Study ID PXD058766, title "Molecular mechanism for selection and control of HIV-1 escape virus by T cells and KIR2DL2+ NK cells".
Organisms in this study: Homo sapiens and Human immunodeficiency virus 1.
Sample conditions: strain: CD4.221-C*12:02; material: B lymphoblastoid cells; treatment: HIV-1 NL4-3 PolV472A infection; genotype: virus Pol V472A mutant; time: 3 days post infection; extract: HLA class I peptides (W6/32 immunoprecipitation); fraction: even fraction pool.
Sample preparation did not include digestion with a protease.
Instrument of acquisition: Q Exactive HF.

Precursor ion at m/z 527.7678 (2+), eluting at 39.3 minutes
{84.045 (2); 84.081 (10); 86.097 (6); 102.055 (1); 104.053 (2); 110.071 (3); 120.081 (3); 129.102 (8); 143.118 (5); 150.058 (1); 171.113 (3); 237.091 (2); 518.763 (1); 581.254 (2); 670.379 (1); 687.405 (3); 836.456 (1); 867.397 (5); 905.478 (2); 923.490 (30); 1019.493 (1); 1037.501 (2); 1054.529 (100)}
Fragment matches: y1 +M at 150.058; y2 +S at 237.091; y5 +GRM at 581.254; b2 +AV at 171.113; b6 at 687.405; b8 +MS at 905.478; y7-NH3 at 867.397; b6-NH3 at 670.379; a2 at 143.118; p-H2O^2+ at 518.763; p at 1054.529; imm(M) at 104.053; imm(F) at 120.081
Interpretation: AVFRGRMSM, fairly confident, 90%
PTMs: none; Monoisotopic mass: 1053.5212 Da; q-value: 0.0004